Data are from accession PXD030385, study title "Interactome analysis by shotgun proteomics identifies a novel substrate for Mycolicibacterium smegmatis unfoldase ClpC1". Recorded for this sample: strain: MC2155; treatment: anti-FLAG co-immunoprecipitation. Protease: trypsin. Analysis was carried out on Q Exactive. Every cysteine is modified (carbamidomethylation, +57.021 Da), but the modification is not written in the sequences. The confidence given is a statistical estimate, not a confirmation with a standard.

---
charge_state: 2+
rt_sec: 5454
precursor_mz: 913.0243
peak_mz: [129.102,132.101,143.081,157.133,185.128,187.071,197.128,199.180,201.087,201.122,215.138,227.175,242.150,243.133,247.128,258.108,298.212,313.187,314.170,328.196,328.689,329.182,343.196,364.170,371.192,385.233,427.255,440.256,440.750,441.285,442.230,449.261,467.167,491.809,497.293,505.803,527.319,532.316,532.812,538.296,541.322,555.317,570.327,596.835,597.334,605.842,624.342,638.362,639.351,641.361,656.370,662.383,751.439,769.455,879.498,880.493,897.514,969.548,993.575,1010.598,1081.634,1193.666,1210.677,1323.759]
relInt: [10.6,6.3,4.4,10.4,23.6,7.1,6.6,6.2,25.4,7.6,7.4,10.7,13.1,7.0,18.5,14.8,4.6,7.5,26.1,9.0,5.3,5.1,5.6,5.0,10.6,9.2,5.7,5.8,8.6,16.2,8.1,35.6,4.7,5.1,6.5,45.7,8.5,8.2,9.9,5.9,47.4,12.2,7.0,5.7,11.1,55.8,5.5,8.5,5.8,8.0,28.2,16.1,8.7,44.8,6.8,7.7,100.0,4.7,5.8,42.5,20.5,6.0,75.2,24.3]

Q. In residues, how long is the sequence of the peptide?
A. A total of 18 residues.

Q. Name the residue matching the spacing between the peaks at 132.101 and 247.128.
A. The gap amounts to 115.027; the matching residue is aspartate (D) at residue mass 115.027.

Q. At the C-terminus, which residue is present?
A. It is leucine or isoleucine (L/I).

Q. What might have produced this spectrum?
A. KGAALNTIQIAELLAADL, probability 99%

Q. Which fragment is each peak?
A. y(1) 132.101, y(2) 247.128, b(4) 328.196, b(5) 441.285, b(7) 656.370, b(8) 769.455, b(9) 897.514, b(9)++ 449.261, b(10) 1010.598, b(10)++ 505.803, b(11) 1081.634, b(11)++ 541.322, b(12) 1210.677, b(12)++ 605.842, b(13) 1323.759, b(13)++ 662.383, y(4)-H2O 371.192, b(6)-NH3 538.296, b(7)-H2O 638.362, b(8)-H2O 751.439, b(9)-H2O 879.498, b(9)-NH3 880.493, b(9)-H2O++ 440.256, b(9)-NH3++ 440.750, b(10)-NH3 993.575, b(10)-NH3++ 497.293, b(11)-H2O++ 532.316, b(11)-NH3++ 532.812, b(12)-H2O++ 596.835, b(12)-NH3++ 597.334, internal AA 143.081, internal AL-CO 157.133, internal AL 185.128, internal AD 187.071, internal TI-H2O 197.128, internal LL-CO 199.180, internal AE 201.087, internal TI 215.138, internal LL 227.175, internal IQ 242.150, internal EL 243.133, internal AAD 258.108, internal LLA 298.212, internal QIA 313.187, internal IAE 314.170, internal LNT 329.182, internal TIQ 343.196, internal IAEL 427.255, internal QIAE 442.230

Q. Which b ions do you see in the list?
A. b4, b5, b7, b8, b9, b10, b11, b12 and b13.